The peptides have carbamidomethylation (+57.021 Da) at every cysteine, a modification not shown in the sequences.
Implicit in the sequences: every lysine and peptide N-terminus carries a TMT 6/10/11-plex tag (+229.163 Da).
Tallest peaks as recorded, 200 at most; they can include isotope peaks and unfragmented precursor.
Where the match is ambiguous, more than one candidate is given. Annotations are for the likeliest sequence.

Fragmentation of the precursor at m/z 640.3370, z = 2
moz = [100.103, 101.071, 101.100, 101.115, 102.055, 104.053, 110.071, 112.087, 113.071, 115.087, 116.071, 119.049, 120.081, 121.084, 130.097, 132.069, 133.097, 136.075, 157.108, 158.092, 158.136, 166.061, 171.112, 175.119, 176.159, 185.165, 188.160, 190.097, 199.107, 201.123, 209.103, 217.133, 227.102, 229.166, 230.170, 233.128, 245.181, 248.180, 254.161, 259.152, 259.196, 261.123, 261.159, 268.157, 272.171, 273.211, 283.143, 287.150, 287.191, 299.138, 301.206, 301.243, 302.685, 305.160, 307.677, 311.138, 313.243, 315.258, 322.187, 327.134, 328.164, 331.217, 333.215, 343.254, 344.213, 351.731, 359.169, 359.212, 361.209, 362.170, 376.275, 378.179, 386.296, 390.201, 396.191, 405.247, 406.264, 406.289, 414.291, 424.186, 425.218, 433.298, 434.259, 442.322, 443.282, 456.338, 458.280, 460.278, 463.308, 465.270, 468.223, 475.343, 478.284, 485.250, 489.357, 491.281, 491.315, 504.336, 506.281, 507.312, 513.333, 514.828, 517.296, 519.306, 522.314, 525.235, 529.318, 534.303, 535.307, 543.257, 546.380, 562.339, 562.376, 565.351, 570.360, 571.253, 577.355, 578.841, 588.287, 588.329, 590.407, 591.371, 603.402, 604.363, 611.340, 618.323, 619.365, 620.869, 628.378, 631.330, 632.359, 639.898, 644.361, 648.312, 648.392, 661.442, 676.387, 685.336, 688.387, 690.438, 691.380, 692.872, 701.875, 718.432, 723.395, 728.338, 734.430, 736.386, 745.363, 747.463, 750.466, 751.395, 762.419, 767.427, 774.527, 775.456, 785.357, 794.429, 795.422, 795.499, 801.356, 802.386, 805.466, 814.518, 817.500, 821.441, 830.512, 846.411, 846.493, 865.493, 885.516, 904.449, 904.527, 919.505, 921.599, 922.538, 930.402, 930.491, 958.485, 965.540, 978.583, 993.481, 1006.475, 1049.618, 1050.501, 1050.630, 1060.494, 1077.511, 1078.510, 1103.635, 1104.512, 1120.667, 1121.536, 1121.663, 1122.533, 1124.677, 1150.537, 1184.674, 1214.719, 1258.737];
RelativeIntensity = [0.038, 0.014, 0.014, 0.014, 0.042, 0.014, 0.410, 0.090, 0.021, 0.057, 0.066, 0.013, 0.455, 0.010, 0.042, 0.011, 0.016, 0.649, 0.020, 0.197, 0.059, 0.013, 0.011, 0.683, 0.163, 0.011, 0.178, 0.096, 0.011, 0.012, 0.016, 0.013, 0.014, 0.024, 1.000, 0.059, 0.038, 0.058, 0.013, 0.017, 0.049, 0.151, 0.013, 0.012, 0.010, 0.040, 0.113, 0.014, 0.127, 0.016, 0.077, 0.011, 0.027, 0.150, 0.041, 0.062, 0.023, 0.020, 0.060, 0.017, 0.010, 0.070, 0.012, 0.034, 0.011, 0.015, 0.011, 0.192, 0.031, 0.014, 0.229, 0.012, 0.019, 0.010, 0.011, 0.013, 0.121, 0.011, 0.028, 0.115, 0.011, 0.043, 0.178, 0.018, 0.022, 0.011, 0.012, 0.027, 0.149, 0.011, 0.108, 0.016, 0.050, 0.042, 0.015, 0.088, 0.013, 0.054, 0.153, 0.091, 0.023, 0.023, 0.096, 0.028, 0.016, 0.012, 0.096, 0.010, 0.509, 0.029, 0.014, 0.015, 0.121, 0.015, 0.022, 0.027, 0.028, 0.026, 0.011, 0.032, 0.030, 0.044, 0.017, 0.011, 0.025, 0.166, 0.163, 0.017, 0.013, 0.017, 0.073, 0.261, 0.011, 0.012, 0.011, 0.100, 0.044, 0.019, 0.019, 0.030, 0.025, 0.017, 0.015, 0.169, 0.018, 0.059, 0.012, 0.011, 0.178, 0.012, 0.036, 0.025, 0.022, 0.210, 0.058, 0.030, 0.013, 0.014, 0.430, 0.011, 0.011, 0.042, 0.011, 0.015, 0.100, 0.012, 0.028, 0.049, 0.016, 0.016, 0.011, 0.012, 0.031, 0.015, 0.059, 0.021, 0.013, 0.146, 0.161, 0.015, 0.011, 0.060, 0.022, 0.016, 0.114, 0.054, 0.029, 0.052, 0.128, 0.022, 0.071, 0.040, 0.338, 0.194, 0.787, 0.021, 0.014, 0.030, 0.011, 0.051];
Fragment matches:
* 175.119 = y_1+
* 322.187 = y_2+
* 485.250 = y_3+
* 648.312 = y_4+
* 745.363 = y_5+
* 846.411 = y_6+
* 993.481 = y_7+
* 287.191 = b_1+
* 434.259 = b_2+
* 535.307 = b_3+
* 632.359 = b_4+
* 795.422 = b_5+
* 958.485 = b_6+
* 157.108 = y_1-H2O+
* 158.092 = y_1-NH3+
* 305.160 = y_2-NH3+
* 468.223 = y_3-NH3+
* 728.338 = y_5-NH3+
* 517.296 = b_3-H2O+
* 259.196 = a_1+
* 406.264 = a_2+
* 507.312 = a_3+
* 604.363 = a_4+
* 767.427 = a_5+
* 930.491 = a_6+
* 631.330 = p-H2O++
* 362.170 = int TPY
* 424.186 = int PYY
* 525.235 = int TPYY
* 571.253 = int PYYF
* 112.087 = imm. R-NH3
* 120.081 = imm. F
* 136.075 = imm. Y
* 230.170 = tag ion
* 121.084 = imm. F M+1
Call: GFTPYYFR [0.99]
Formula: C61[13C]4H87N12[15N]O14; Monoisotopic mass: 1278.6600 Da; Intensity explained: 44%; Backbone bonds with an ion: 7 of 7; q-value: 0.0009; Organism: Nematostella vectensis; Observed mass: 1278.659 Da; Order not shown by the fragments: none

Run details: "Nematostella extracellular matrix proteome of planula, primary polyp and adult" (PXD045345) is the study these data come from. The sample was obtained from Nematostella vectensis. Recorded for this sample: material: decellularized mesoglea (extracellular matrix). Peptides were produced with trypsin as the protease. Instrument for these spectra: Q Exactive.